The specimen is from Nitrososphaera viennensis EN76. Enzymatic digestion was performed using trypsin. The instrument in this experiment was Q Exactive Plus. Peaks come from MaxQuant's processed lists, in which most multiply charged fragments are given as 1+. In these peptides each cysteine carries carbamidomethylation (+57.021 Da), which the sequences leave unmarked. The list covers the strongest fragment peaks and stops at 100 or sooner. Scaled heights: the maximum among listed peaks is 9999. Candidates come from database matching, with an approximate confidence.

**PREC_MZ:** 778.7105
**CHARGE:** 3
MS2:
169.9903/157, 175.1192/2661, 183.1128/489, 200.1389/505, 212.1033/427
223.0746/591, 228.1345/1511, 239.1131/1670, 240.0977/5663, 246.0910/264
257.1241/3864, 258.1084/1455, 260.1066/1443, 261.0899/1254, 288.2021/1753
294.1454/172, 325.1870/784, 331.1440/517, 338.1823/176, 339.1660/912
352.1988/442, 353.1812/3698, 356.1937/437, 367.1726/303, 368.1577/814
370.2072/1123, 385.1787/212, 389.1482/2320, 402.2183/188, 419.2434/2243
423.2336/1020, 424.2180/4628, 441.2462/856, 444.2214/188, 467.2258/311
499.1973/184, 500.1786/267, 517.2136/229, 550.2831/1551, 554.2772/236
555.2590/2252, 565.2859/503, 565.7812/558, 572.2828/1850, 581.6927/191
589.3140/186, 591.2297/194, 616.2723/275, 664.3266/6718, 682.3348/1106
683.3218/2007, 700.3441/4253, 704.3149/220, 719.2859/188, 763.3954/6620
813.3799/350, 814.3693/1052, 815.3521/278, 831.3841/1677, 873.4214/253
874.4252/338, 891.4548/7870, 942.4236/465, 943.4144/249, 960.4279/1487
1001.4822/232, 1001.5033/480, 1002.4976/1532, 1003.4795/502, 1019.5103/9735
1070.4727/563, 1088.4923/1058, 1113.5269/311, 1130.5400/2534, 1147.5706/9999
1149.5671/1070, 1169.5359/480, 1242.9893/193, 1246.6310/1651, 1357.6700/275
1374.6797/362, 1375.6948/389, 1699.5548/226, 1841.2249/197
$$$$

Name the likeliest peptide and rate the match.
1. QQIAMQMEQVQQQVNMMLR	0.99

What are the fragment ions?
175.1192 y(1) +R, 288.2021 y(2) +L, 419.2434 y(3) +M, 550.2831 y(4) +M, 664.3266 y(5) +N, 763.3954 y(6) +V, 891.4548 y(7) +Q, 1019.5103 y(8) +Q, 1147.5706 y(9) +Q, 1246.6310 y(10) +V, 257.1241 b(2) +QQ, 370.2072 b(3) +I, 441.2462 b(4) +A, 572.2828 b(5) +M, 700.3441 b(6) +Q, 831.3841 b(7) +M, 960.4279 b(8) +E, 1088.4923 b(9) +Q, 402.2183 y(3)-NH3, 874.4252 y(7)-NH3, 1130.5400 y(9)-NH3, 565.7812 y(9)-NH3^2, 1357.6700 y(11)-NH3, 239.1131 b(2)-H2O, 240.0977 b(2)-NH3, 352.1988 b(3)-H2O, 353.1812 b(3)-NH3, 423.2336 b(4)-H2O, 424.2180 b(4)-NH3, 554.2772 b(5)-H2O, 555.2590 b(5)-NH3, 682.3348 b(6)-H2O, 683.3218 b(6)-NH3, 813.3799 b(7)-H2O, 942.4236 b(8)-H2O, 1070.4727 b(9)-H2O, 1169.5359 b(10)-H2O, 200.1389 int. QV-CO, 228.1345 int. QV, 246.0910 int. NM, 258.1084 int. EQ, 260.1066 int. MQ, 261.0899 int. ME, 331.1440 int. AMQ, 356.1937 int. QVQ, 389.1482 int. QME

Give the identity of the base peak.
m/z: 1147.5706 | Ion: y(9) | Description: the last 9 residues (QQQVNMMLR), charge 1+

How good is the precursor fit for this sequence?
-0.7 ppm, based on a calculated m/z of 778.7110.

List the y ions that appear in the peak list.
y1, y2, y3, y4, y5, y6, y7, y8, y9 and y10.